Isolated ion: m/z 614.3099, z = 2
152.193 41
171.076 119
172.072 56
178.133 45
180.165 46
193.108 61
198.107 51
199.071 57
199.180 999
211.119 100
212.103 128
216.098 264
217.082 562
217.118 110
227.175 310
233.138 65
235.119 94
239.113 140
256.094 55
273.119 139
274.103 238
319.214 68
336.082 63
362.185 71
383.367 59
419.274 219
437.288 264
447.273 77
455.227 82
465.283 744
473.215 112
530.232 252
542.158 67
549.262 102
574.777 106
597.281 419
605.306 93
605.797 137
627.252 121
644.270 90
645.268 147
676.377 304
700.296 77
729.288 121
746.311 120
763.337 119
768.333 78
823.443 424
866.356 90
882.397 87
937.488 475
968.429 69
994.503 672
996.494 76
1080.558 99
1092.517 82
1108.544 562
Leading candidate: IITHPNFNGNT
Chance of being right: 99%
PTMs: none | Theoretical neutral mass: 1226.6044 Da | Precursor mass error: +0.7 ppm | Bond coverage: 7 of 10 | Species: Sus scrofa | Neutral mass: 1226.605 Da | Termini: one end was not made by the enzyme
Fragment ions: int NG = 172.07, a2 = 199.18, int TH-CO = 211.12, int PN = 212.10, y2-H2O = 216.10, y2-NH3 = 217.08, b2 = 227.18, int HP = 235.12, int TH = 239.11, y3-H2O = 273.12, y3-NH3 = 274.10, a4 = 437.29, b4-H2O = 447.27, b4 = 465.28, int PNFN = 473.22, int PNFNG = 530.23, y10-NH3(2+) = 549.26, precursor-H2O(2+) = 605.31, precursor-NH3(2+) = 605.80, b6 = 676.38, y7-NH3 = 746.31, y7 = 763.34, b7 = 823.44, y8-H2O = 882.40, b8 = 937.49, b9 = 994.50, a10 = 1080.56, b10 = 1108.54

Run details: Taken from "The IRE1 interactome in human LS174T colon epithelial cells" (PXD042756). organism=Homo sapiens. Doxycycline-induced IRE1-FLAG pulldown with anti-FLAG on streptavidin beads, on-bead trypsin digestion, Q Exactive Orbitrap LC-MS, label-free quantification. Recorded for this sample: strain: LS174T; material: colon epithelial cell line. Proteolysis: trypsin. Acquisition instrument: Q Exactive. Peaks come from MaxQuant's processed lists, in which most multiply charged fragments are given as 1+.